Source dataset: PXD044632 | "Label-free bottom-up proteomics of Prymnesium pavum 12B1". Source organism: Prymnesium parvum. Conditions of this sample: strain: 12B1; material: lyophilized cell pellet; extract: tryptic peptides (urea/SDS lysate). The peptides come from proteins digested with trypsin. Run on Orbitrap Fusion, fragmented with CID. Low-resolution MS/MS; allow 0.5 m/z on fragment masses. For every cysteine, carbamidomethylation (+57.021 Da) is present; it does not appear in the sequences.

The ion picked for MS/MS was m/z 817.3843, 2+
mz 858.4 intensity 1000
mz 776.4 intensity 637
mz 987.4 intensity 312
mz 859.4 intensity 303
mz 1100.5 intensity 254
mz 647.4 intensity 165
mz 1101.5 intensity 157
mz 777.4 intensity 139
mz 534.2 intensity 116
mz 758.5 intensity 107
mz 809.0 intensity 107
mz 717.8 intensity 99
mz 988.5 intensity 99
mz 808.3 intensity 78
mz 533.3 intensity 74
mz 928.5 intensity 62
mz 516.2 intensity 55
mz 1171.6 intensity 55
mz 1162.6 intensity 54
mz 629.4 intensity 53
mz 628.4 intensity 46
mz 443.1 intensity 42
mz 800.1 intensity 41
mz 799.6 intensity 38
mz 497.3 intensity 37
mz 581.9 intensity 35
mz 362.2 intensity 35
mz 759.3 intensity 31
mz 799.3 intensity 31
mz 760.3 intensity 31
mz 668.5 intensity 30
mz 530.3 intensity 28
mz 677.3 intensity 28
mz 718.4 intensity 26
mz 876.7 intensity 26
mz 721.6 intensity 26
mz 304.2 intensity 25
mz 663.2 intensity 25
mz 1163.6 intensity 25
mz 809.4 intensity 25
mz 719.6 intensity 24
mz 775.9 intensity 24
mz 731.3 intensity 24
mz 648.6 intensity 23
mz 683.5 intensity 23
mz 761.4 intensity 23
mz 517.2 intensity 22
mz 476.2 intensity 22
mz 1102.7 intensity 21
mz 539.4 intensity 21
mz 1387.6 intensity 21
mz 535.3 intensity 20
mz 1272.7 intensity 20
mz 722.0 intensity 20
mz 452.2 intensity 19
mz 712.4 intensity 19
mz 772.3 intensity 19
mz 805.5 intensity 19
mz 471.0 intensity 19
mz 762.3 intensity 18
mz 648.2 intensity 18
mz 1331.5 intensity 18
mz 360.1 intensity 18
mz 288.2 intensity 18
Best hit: FVDTALEPEVNDER
Estimated confidence: very high
Next best: none found
Elemental formula: C70H108N18O27 | Calculated monoisotopic mass: 1632.7631 Da | Precursor error: -5.6 ppm | Matched intensity: 69% | Cleavages seen: 9 of 13 | Source protein: Uncharacterized protein (AB1Y20_004540, A0AB34IWI0) | Order not shown by the fragments: F1-V2, E9-V10, N11-D12, E13-R14
Fragment ions: {"304.2": "y2", "362.2": "b3", "533.3": "y4", "534.2": "b5", "535.3": "b5 iso1", "629.4": "b6-H2O", "647.4": "b6", "758.5": "b7-H2O", "759.3": "b7-H2O iso1", "761.4": "y6", "776.4": "b7", "777.4": "b7 iso1", "858.4": "y7", "859.4": "y7 iso1", "987.4": "y8", "988.5": "y8 iso1", "1100.5": "y9", "1171.6": "y10", "1272.7": "y11", "1387.6": "y12"}